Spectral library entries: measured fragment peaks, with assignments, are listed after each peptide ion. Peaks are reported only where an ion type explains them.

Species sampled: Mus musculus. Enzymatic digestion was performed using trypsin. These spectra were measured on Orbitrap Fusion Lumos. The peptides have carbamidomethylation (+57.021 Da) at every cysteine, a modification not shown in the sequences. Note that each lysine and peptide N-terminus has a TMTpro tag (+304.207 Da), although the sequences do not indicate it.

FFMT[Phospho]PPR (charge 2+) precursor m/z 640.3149
MZ=120.0806|INT=24 = F immonium
MZ=175.1188|INT=35 = y1+
MZ=255.1450|INT=7 = y2-NH3+
MZ=272.1715|INT=7 = y2+
MZ=305.2143|INT=20 = whole tag
MZ=351.2139|INT=8 = y3-H2O+
MZ=352.1980|INT=10 = y3-NH3+
MZ=369.2244|INT=71 = y3+
MZ=452.2830|INT=16 = b1+
MZ=591.3265|INT=100 = prec-H3PO4++
MZ=599.3510|INT=13 = b2+
MZ=730.3862|INT=6 = b3+
MZ=813.4277|INT=36 = b4-H3PO4+
Est. probability: 0.99

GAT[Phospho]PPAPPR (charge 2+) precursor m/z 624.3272
MZ=175.1185|INT=12 = y1+
MZ=255.1446|INT=2 = y2-NH3+
MZ=272.1712|INT=5 = y2+
MZ=305.2138|INT=9 = whole tag
MZ=352.1970|INT=10 = y3-NH3+
MZ=362.2351|INT=4 = b1+
MZ=369.2241|INT=7 = y3+
MZ=405.2774|INT=3 = a2+
MZ=433.2720|INT=5 = b2+
MZ=516.3093|INT=50 = b3-H3PO4+
MZ=575.3377|INT=42 = prec-H3PO4++
MZ=615.3179|INT=2 = prec-H2O++
MZ=617.3401|INT=7 = y6-NH3+
MZ=634.3663|INT=100 = y6+
MZ=781.4513|INT=4 = b6-H3PO4+
Est. probability: 0.99

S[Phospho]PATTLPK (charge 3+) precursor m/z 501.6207
MZ=305.2141|INT=7 = whole tag
MZ=451.3195|INT=27 = y1+
MZ=471.2879|INT=6 = b2-H3PO4+
MZ=472.2121|INT=6 = b1+
MZ=542.3253|INT=11 = b3-H3PO4+
MZ=548.3721|INT=100 = y2+
MZ=569.2648|INT=2 = b2+
MZ=612.3067|INT=6 = a3+
MZ=640.3018|INT=15 = b3+
MZ=643.3726|INT=4 = b4-H3PO4+
MZ=661.4565|INT=1 = y3+
MZ=723.3387|INT=9 = b4-H2O+
MZ=744.4204|INT=6 = b5-H3PO4+
MZ=824.3862|INT=9 = b5-H2O+
Est. probability: 0.99

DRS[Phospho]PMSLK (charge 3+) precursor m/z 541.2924
MZ=288.6743|INT=19 = b2++
MZ=305.2140|INT=16 = whole tag
MZ=371.7115|INT=9 = b4-H3PO4++
MZ=420.2409|INT=19 = b1+
MZ=451.3195|INT=55 = y1+
MZ=564.4036|INT=22 = y2+
MZ=645.3632|INT=100 = b3-H3PO4+
MZ=651.4358|INT=38 = y3+
MZ=715.3450|INT=29 = a3+
MZ=743.3400|INT=47 = b3+
MZ=782.4763|INT=8 = y4+
MZ=861.5196|INT=6 = y5-H2O+
MZ=879.5284|INT=57 = y5+
MZ=960.4906|INT=9 = b6-H3PO4+
MZ=1040.4543|INT=16 = b6-H2O+
MZ=1104.6508|INT=7 = y7-H3PO4+
Est. probability: 0.99